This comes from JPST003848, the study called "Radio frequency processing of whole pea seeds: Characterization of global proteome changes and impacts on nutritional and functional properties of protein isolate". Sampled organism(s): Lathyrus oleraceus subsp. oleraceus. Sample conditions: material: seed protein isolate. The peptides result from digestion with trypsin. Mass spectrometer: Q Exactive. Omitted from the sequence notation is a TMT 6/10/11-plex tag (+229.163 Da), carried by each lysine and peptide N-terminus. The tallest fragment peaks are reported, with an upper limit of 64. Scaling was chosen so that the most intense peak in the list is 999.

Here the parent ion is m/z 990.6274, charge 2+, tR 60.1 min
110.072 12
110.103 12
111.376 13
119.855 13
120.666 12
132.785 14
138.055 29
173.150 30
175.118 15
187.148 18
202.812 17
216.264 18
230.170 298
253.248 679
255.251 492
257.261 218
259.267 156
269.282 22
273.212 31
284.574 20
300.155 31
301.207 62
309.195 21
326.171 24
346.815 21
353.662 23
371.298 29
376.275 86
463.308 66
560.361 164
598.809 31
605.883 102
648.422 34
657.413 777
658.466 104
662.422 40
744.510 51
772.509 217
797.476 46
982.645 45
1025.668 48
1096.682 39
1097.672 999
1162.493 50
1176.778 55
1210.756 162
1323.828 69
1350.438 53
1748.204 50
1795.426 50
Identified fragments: y1 +K = 376.275 | y2 +S = 463.308 | y3 +P = 560.361 | y4 +P = 657.413 | b1 +A = 301.207 | b2 +K = 658.466 | b3 +N = 772.509 | b5 +PL = 982.645 | b6 +D = 1097.672 | b7 +L = 1210.756 | b7++ = 605.883 | b8 +L = 1323.828 | b8++ = 662.422 | a1 = 273.212 | a3 = 744.510 | PLD internal = 326.171 | cleaved tag = 230.170
Suggested sequence: AKNPLDLLPPSK, probability 99%
Molecular formula: C83[13C]12H161N18[15N]3O23
Theoretical neutral mass: 1979.2388 Da
Explained intensity: 58%
Cleavages seen: 10 of 11
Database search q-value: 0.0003
Neutral mass: 1979.240 Da